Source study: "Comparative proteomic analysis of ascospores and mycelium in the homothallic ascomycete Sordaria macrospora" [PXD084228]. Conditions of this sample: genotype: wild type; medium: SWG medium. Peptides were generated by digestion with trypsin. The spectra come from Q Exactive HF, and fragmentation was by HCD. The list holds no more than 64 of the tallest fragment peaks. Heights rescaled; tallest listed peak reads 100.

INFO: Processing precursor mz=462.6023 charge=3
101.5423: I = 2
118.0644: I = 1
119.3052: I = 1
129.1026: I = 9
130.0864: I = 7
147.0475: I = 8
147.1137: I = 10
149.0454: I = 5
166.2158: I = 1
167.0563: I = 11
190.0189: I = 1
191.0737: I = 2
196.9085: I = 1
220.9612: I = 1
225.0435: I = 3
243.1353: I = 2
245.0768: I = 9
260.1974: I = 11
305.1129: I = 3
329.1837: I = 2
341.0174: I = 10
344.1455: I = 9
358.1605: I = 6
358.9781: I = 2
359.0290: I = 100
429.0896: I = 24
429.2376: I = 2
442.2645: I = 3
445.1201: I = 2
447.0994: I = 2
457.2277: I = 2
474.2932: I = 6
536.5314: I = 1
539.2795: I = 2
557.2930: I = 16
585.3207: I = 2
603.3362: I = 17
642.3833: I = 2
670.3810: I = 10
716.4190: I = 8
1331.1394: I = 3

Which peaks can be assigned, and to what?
[(129.1026, "y1-H2O"), (130.0864, "y1-NH3"), (147.1137, "y1"), (260.1974, "y2"), (329.1837, "b3"), (344.1455, "internal EDV"), (358.1605, "internal ELD"), (442.2645, "b4"), (457.2277, "internal LEDV"), (474.2932, "y4"), (539.2795, "b5-H2O"), (557.2930, "b5"), (585.3207, "y5-H2O"), (603.3362, "y5"), (642.3833, "a6"), (670.3810, "b6"), (716.4190, "y6")]

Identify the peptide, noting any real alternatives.
KAELDLLEDVIK
Probability: 99%

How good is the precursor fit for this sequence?
The error is +2.7 ppm relative to the theoretical m/z of 462.6011.